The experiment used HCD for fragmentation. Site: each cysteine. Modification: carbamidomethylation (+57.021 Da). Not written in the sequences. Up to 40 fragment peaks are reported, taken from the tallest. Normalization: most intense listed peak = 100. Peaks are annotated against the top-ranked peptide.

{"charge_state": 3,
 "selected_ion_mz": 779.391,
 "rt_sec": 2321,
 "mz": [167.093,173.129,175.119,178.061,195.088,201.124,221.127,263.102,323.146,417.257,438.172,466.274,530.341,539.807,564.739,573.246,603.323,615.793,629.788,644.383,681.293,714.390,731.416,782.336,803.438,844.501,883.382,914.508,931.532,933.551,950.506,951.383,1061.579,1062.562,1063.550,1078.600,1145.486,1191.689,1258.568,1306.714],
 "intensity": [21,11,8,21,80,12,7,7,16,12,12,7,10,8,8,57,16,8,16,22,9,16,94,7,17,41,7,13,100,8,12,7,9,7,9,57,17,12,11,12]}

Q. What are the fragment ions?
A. 417.257: y3; 530.341: y4; 644.383: y5; 731.416: y6; 844.501: y7; 931.532: y8; 466.274: y8²⁺; 1078.600: y9; 539.807: y9²⁺; 1191.689: y10; 1306.714: y11; 195.088: b2; 323.146: b3; 438.172: b4; 681.293: b6; 782.336: b7; 883.382: b8; 1145.486: b10; 573.246: b10²⁺; 1258.568: b11; 629.788: b11²⁺; 714.390: y6-NH3; 914.508: y8-NH3; 1061.579: y9-NH3; 564.739: b10-NH3²⁺; 167.093: a2; 173.129: internal SI-CO; 201.124: internal SI; 263.102: internal FD

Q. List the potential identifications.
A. GHQDKDTTFDLFSISNINRK, probability 99%

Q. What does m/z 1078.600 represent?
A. The peak at m/z 1078.600 is y9: the last 9 residues (FSISNINRK), charge 1+.